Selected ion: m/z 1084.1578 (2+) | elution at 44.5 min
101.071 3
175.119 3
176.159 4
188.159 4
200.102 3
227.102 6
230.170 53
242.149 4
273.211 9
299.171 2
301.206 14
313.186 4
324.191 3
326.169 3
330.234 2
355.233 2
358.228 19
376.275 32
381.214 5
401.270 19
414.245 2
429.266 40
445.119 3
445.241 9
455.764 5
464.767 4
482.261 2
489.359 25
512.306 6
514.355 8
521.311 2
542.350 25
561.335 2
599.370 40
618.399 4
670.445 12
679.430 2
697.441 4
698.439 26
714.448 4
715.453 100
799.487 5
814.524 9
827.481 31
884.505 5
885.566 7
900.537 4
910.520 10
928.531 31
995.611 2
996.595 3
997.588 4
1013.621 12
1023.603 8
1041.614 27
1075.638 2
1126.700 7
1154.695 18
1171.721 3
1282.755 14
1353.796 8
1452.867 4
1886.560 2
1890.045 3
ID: (tmt)-AGALGVETLIQAVPELK(tmt) [fairly high, 90%]
Mods: a TMT 6/10/11-plex tag on the N-terminus and a TMT 6/10/11-plex tag on K17 | Chemical formula: C93[13C]8H173N21[15N]2O28 | Matched intensity: 90% | Bonds covered: 16 of 16 | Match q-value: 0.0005 | Observed mass: 2166.301 Da
Peak identities: {"715.453": "y4", "230.170": "tag ion", "599.370": "b5", "429.266": "b3", "376.275": "y1", "827.481": "b7", "928.531": "b8", "1041.614": "b9", "698.439": "b6", "542.350": "b4", "489.359": "y2", "358.228": "b2", "401.270": "a3", "1154.695": "b10", "301.206": "b1", "1282.755": "b11", "1013.621": "y7", "670.445": "a6", "910.520": "b8-H2O", "814.524": "y5", "273.211": "a1", "1023.603": "b9-H2O", "1353.796": "b12", "514.355": "a4", "1126.700": "y8", "885.566": "y6", "227.102": "internal-PE", "799.487": "a7", "242.149": "internal-IQ", "1452.867": "b13", "618.399": "y3", "900.537": "a8", "313.186": "internal-IQA", "697.441": "y4-H2O", "996.595": "y7-NH3", "326.169": "internal-VPE", "200.102": "internal-QA", "101.071": "immonium Q", "299.171": "internal-QAV", "995.611": "y7-H2O", "330.234": "a2", "1075.638": "p-NH3++", "355.233": "internal-LIQ"}

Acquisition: Proteins were digested with trypsin. MS/MS fragmentation: HCD.